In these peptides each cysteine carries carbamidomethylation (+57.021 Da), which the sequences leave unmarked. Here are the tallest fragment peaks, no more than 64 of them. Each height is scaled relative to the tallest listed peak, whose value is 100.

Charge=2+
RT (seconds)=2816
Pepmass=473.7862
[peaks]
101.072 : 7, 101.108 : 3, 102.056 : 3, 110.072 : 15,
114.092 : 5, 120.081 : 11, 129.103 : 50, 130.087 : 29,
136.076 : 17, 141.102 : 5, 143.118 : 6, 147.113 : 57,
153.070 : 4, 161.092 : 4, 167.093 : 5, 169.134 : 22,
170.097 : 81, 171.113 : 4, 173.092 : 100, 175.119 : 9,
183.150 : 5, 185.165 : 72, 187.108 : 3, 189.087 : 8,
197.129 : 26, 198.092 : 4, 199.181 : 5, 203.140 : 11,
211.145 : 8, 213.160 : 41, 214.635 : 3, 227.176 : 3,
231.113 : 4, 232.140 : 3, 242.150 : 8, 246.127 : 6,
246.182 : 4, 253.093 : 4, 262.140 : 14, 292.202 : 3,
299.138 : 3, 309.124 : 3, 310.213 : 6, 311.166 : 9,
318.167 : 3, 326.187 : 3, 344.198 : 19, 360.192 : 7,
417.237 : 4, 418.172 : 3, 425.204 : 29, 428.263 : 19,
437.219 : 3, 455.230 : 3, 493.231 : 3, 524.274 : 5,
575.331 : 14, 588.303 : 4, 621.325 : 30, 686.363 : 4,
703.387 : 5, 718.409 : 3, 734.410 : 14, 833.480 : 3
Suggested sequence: IVLPVYDK
Certainty: firm
Lower-ranked matches: n/a
Molecular formula: C46H75N9O12; Calculated monoisotopic mass: 945.5535 Da; Precursor error: +4.6 ppm; Explained intensity: 44%; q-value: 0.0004; Organism: Equus caballus
Matched peaks:
m/z 101.108: immonium K
m/z 129.103: y1-H2O
m/z 130.087: y1-NH3
m/z 136.076: immonium Y
m/z 147.113: y1
m/z 185.165: a2
m/z 213.160: b2
m/z 262.140: y2
m/z 310.213: internal VLP
m/z 311.166: y5^2
m/z 360.192: internal PVY
m/z 425.204: y3
m/z 524.274: y4
m/z 621.325: y5
m/z 734.410: y6
m/z 833.480: y7

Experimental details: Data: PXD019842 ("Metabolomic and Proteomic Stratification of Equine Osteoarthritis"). Source species: Equus caballus. Sample conditions: material: synovial fluid; extract: ProteoMiner depleted. Enzyme used for proteolysis: trypsin. Tandem mass spectra were obtained on Q Exactive.